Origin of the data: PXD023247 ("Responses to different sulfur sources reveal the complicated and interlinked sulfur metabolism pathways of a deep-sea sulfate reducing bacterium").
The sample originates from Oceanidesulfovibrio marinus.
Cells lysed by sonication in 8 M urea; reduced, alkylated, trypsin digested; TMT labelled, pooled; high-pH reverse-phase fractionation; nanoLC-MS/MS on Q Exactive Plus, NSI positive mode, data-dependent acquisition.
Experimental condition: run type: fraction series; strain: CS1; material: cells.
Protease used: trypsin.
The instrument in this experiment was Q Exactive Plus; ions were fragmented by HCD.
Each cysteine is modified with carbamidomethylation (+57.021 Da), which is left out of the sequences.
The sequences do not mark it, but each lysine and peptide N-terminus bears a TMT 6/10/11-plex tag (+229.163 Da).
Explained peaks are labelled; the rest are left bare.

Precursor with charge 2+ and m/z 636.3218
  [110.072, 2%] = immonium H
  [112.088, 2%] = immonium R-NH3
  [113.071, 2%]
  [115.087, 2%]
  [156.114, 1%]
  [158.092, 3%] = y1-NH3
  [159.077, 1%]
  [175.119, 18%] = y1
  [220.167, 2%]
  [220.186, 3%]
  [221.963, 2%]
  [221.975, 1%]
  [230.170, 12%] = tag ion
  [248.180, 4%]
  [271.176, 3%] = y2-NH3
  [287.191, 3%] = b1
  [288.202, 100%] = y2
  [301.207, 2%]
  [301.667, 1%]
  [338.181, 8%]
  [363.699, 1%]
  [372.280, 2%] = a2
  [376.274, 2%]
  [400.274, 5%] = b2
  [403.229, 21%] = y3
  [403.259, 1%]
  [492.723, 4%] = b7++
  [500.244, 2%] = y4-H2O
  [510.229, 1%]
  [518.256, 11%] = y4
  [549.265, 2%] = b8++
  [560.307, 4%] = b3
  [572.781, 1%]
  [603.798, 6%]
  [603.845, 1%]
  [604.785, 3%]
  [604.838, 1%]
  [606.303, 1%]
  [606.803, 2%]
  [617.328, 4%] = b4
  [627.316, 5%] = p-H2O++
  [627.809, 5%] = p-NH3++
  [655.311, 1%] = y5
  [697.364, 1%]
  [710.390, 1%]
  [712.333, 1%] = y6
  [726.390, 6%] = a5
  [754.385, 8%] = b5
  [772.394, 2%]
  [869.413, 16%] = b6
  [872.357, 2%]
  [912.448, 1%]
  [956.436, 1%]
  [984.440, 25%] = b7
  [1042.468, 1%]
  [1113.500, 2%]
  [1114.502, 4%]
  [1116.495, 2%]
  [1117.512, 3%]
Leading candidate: GICGHN(deam)DLR (0.99)
Modifications: deamidation on N6
Formula: C49[13C]4H87N16[15N]O17S
Calculated mass: 1270.6291 Da
Error: -0.0 ppm
Explained intensity: 79%
Cleavages seen: 8 of 8
From protein: Acetate kinase (ackA, A0A6P1ZHA9)
Protein positions: 283-291
Species: Oceanidesulfovibrio marinus
Observed mass: 1270.629 Da
Stretches of unproven order: none